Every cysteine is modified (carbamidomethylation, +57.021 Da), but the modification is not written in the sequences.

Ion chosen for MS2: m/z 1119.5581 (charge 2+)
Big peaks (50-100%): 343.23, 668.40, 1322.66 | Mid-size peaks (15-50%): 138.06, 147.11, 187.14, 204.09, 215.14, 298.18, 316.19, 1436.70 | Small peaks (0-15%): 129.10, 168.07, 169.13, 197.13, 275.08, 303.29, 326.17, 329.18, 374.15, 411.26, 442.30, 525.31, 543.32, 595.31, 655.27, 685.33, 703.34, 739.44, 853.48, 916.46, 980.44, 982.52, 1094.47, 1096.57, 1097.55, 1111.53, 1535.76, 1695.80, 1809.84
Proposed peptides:
#1 TLTLNCVNPENENAPEVPVK	firm
Molecular formula: C95H156N26O34S
Backbone bonds with an ion: 15 of 19
Protein match: Plexin-A1 (PLXNA1, Q9UIW2)
Taxon: Homo sapiens
Precursor neutral mass: 2237.102 Da
Fragment annotation:
y3: 343.23
y12: 1322.66
y6: 668.40
y13: 1436.70
b2: 215.14
b3: 316.19
b3-H2O: 298.18
y1: 147.11
a2: 187.14
y4: 442.30
y7: 739.44
y14: 1535.76
y10: 1096.57
int. NCV: 374.15
b2-H2O: 197.13
b5: 543.32
b6: 703.34
int. NC: 275.08
b4-H2O: 411.26
int. TLN: 329.18
y8: 853.48
y1-H2O: 129.10
y9: 982.52
y16: 1809.84
y15: 1695.80
b8: 916.46
int. PEV: 326.17
b5-H2O: 525.31
b6-H2O: 685.33

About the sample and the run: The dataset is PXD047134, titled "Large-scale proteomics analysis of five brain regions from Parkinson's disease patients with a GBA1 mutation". Taxonomy: Homo sapiens. Experimental condition: material: brain tissue; clinical group: idiopathic Parkinson's disease. Proteolytic enzyme: trypsin. Run on Q Exactive HF, fragmented with HCD.